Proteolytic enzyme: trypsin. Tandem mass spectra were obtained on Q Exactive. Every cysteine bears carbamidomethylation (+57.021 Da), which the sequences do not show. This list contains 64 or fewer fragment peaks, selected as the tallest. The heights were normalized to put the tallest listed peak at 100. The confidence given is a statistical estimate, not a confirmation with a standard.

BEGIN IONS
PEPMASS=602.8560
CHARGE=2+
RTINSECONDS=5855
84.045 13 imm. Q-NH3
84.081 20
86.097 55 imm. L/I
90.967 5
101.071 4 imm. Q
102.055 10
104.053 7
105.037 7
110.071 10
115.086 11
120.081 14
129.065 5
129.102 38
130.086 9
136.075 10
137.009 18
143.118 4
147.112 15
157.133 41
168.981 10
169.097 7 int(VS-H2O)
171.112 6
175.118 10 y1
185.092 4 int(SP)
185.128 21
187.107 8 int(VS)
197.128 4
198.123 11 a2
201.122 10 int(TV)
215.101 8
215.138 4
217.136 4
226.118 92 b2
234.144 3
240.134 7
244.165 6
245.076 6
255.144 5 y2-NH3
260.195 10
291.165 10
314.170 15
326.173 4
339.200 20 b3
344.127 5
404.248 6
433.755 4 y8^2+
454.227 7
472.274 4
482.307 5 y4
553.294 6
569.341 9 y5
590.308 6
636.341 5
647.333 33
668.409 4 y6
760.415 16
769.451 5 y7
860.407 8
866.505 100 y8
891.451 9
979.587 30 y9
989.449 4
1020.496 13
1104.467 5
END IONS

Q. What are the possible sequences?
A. PQLPTVSPLPR
ID confidence: 99%
Next best: none

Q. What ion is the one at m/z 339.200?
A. mz=339.200; ion=b3; description=the first 3 residues (PQL), charge 1+

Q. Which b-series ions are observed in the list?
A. b2 and b3.

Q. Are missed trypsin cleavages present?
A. None were missed.

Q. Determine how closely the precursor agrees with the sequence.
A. The calculated m/z comes out at 602.8561, for an error of -0.1 ppm.